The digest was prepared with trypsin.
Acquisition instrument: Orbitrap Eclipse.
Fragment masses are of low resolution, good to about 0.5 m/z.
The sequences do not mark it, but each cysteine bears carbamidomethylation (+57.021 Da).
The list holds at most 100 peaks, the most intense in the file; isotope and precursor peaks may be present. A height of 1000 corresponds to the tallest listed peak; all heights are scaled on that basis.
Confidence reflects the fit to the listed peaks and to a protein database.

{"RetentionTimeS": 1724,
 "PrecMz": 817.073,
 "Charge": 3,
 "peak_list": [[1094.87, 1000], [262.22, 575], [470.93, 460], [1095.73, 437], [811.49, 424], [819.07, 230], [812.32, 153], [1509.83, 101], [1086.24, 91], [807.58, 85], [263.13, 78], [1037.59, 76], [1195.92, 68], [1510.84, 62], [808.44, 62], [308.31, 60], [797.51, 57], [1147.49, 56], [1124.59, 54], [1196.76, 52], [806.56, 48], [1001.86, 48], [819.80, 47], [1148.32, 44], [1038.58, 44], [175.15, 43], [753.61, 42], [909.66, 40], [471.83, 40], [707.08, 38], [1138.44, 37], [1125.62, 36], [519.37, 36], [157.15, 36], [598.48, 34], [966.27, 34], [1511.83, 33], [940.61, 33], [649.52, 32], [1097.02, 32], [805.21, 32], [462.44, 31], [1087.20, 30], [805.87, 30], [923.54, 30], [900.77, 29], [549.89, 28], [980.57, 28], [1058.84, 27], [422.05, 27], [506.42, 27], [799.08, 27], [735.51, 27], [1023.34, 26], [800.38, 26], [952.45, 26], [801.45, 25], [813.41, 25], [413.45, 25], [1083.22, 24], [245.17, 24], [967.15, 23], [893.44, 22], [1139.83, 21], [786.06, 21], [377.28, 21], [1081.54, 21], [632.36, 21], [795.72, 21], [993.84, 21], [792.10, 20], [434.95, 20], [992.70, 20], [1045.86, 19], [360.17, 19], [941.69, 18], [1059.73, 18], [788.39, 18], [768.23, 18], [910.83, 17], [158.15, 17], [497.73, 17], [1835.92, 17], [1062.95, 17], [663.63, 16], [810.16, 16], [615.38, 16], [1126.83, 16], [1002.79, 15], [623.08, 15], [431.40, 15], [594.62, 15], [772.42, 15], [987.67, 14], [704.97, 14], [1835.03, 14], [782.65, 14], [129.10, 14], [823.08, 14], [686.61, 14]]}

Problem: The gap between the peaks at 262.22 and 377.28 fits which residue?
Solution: Measured gap 115.06 versus residue mass 115.03: a match to aspartate (D).

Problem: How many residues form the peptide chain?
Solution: It has 25 residues.

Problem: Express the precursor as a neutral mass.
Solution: It is 2448.197 Da, since (m/z − 1.00728) × 3 gives that value.

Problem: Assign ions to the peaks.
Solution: 175.15 [y1], 262.22 [y2], 377.28 [y3], 519.37 [y5], 632.36 [y6], 806.56 [y8], 893.44 [y9], 980.57 [y10], 1037.59 [y11], 1124.59 [y12], 1509.83 [y17], 1835.03 [y20], 1083.22 [y23++], 413.45 [b7++], 940.61 [b8], 470.93 [b8++], 506.42 [b9++], 549.89 [b10++], 707.08 [b14++], 735.51 [b15++], 966.27 [b20++], 1094.87 [b23++], 157.15 [y1-H2O], 245.17 [y2-NH3], 807.58 [b7-H2O], 923.54 [b8-NH3], 1081.54 [b10-NH3], 797.51 [a7], 811.49 [prec-H2O+++], 941.69 [b8 isotope], 1038.58 [y11 isotope], 1125.62 [y12 isotope], 1510.84 [y17 isotope], 1835.92 [y20 isotope]

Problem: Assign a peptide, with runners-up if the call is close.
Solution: RQSSRPLDASGGISGSSSSLAADSR
Certainty: 99%
Alternatives: nothing close

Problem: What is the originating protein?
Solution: Transmembrane protein (TGME49_311230, A0A125YPQ0), residues 3299 to 3323.

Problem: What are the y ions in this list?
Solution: y1, y2, y3, y5, y6, y8, y9, y10, y11, y12, y17, y20 and y23.

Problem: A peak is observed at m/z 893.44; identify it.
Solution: The peak at m/z 893.44 is y9: the last 9 residues (SSSLAADSR), charge 1+.

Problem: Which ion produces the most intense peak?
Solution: The signal at m/z 1094.87 corresponds to b23++, namely the first 23 residues (RQSSRPLDASGGISGSSSSLAAD), charge 2+.